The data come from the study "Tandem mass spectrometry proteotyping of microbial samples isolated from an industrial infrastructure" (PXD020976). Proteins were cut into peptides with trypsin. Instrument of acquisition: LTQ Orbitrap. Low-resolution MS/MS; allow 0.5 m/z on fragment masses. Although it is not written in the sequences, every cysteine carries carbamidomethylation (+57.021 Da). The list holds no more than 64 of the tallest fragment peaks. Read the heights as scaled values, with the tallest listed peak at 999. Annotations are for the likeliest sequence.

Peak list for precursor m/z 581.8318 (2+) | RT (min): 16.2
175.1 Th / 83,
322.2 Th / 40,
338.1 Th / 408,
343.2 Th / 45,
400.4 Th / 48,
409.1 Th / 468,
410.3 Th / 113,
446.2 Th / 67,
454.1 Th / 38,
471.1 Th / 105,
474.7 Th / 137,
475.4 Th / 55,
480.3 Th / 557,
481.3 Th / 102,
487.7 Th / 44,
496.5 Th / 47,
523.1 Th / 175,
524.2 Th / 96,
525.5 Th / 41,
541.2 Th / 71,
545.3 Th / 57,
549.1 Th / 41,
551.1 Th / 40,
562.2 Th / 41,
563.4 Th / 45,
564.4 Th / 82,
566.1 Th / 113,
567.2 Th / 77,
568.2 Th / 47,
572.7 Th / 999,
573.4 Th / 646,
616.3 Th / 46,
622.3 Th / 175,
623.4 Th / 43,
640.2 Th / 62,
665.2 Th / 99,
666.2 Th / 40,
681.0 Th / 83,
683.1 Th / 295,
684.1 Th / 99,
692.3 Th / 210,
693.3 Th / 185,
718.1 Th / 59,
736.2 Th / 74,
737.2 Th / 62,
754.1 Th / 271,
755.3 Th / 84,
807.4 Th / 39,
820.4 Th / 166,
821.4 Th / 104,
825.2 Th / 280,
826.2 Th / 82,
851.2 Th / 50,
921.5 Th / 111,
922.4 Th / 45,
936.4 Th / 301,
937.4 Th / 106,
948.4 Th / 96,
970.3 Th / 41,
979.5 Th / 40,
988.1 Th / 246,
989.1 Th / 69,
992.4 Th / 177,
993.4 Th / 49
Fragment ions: 175.1 [y1+ +R], 338.1 [y2+ +Y], 409.1 [y3+ +A], 480.3 [y4+ +A], 692.3 [y6+ +LV], 820.4 [y7+ +Q], 921.5 [y8+ +T], 992.4 [y9+ +A], 343.2 [b4+], 471.1 [b5+ +Q], 683.1 [b7+ +LV], 754.1 [b8+ +A], 825.2 [b9+ +A], 562.2 [y5-NH3+], 454.1 [b5-NH3+], 566.1 [b6-H2O+], 665.2 [b7-H2O+], 736.2 [b8-H2O+], 807.4 [b9-H2O+], 970.3 [b10-H2O+], 572.7 [precursor-H2O++], 410.3 [y3+ isotope], 481.3 [y4+ isotope], 684.1 [b7+ isotope], 755.3 [b8+ isotope], 821.4 [y7+ isotope], 826.2 [b9+ isotope], 922.4 [y8+ isotope], 993.4 [y9+ isotope]
Proposed sequence: VAATQLVAAYR 0.99
Mods: none; Precursor error: -1.3 ppm; Matched intensity: 60%; Bonds covered: 8 of 10; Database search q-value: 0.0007; Measured neutral mass: 1161.649 Da; Stretches of unproven order: V1-A2, L6-V7